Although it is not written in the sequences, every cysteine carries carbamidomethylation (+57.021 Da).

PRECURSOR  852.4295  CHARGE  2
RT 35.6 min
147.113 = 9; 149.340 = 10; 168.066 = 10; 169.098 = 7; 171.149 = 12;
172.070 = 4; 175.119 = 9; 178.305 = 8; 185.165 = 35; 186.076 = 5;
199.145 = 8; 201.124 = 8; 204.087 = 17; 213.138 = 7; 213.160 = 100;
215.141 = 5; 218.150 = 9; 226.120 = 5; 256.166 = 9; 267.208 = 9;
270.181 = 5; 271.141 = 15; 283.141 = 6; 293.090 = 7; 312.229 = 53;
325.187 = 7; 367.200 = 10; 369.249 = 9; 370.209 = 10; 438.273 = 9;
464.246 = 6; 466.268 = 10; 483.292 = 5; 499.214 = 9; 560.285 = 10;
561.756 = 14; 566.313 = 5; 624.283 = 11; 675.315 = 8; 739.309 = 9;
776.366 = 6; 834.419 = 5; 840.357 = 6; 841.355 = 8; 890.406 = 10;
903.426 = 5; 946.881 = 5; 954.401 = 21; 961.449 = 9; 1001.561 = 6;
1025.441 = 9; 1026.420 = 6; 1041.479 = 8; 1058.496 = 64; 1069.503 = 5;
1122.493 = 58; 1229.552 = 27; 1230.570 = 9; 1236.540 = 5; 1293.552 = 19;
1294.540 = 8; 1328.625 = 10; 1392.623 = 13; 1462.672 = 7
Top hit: VLVVGNPANTN[+0.9840]CM[+15.9949]VAK
Reliability: firm
Modifications: deamidation on N11 and oxidation on M13; Chemical formula: C71H122N20O24S2; Cleavages seen: 13 of 15; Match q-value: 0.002; Measured neutral mass: 1702.844 Da; Residues the ladder does not order: V1-L2, M13-V14
Ion assignments: 147.113 = y1+, 169.098 = internal PA, 171.149 = internal VV-CO, 172.070 = internal GN, 185.165 = a2+, 199.145 = internal VV, 201.124 = y2-NH3+, 213.160 = b2+, 218.150 = y2+, 256.166 = internal VVG, 271.141 = internal VGN, 283.141 = internal NPA, 312.229 = b3+, 369.249 = internal LVVG, 370.209 = internal VVGN, 464.246 = y4+, 499.214 = internal PANTN[+0.9840], 560.285 = y5-CH4SO+, 561.756 = y10++, 624.283 = y5+, 675.315 = y6-CH4SO+, 739.309 = y6+, 776.366 = y7-CH4SO+, 840.357 = y7+, 890.406 = y8-CH4SO+, 954.401 = y8+, 1025.441 = y9+, 1058.496 = y10-CH4SO+, 1122.493 = y10+, 1229.552 = y12-CH4SO+, 1236.540 = y11+, 1293.552 = y12+, 1328.625 = y13-CH4SO+, 1392.623 = y13+

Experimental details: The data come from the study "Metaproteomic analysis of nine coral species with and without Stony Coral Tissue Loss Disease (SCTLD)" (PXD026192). Recorded for this sample: organism: Pseudodiploria clivosa; material: coral nubbin (tissue with skeleton). Enzyme used for proteolysis: trypsin. Spectra were acquired on Orbitrap Fusion Lumos.